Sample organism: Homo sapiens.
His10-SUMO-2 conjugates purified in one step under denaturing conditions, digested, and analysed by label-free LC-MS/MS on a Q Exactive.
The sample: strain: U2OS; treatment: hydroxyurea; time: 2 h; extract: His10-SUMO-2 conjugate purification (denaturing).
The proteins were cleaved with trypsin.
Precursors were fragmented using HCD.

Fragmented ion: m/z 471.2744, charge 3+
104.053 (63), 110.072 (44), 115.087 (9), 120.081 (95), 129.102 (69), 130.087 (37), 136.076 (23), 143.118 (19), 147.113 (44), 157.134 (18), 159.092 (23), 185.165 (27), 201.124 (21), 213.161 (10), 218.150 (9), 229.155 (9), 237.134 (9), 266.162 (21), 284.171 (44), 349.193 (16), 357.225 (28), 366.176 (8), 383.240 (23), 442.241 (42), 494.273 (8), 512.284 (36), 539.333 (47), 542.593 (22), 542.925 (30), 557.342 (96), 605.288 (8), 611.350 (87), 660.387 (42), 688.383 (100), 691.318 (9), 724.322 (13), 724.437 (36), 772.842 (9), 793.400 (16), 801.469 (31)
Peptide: RSLLSMLVEVHK (near certain)
PTMs: none; Formula: C62H110N18O17S; Calculated monoisotopic mass: 1410.8017 Da; Intensity explained: 72%; Taxon: Homo sapiens
Ions assigned: 688.38 is b6 | 557.34 is b5 | 611.35 is y5 | 129.10 is y1-H2O | 104.05 is imm(M) | 539.33 is b5-H2O | 147.11 is y1 | 110.07 is imm(H) | 284.17 is y2 | 660.39 is a6 | 130.09 is y1-NH3 | 724.44 is y6 | 512.28 is y4 | 801.47 is b7 | 357.23 is b3 | 185.17 is internal-LV-CO | 383.24 is y3 | 201.12 is internal-SL | 266.16 is y2-H2O | 213.16 is internal-LV | 237.13 is internal-VH | 494.27 is y4-H2O | 366.18 is internal-EVH